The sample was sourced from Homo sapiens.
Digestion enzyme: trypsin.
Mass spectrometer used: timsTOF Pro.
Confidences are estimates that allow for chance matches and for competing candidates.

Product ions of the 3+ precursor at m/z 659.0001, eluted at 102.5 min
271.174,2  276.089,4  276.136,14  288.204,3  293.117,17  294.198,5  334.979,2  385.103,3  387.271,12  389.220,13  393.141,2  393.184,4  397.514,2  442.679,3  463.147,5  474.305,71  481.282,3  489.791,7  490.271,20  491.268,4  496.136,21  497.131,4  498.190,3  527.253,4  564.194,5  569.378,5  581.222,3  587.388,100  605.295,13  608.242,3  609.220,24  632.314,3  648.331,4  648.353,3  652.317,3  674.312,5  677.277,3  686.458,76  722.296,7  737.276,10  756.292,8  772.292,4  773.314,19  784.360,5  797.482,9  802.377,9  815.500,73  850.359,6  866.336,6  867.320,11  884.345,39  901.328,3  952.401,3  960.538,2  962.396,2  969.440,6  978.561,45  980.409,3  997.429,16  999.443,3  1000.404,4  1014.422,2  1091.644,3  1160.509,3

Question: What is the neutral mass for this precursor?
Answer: The calculation (m/z − 1.00728) × 3 returns 1973.978 Da.

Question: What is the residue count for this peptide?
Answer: Peptide length = 16 residues.

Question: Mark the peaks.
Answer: y2 (288.204) | y3 (387.271) | y4 (474.305) | y5 (587.388) | y5^2 (294.198) | y6 (686.458) | y7 (815.500) | y8 (978.561) | y8^2 (489.791) | y9 (1091.644) | b2 (276.136) | b3 (389.220) | b4 (490.271) | b5 (605.295) | b6 (756.292) | b7 (884.345) | b8 (997.429) | b9 (1160.509) | y2-17 (271.174) | y5-18 (569.378) | y7-18 (797.482) | y8-18 (960.538) | b7-18 (866.336) | b7-17 (867.320) | b8-17 (980.409) | a8 (969.440) | TDC[Trioxidation]Q internal (496.136)

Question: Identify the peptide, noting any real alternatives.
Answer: FQLTDC[Trioxidation]QIYEVLSVIR
Certainty: 90%
Other candidates: nothing close

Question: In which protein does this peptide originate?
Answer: Dihydropyrimidinase-related protein 2 (DPYSL2, Q16555), residues 174 to 189.

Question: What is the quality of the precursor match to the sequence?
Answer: The calculated m/z is 658.9996, so the error is +0.8 ppm.

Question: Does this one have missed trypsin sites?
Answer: No.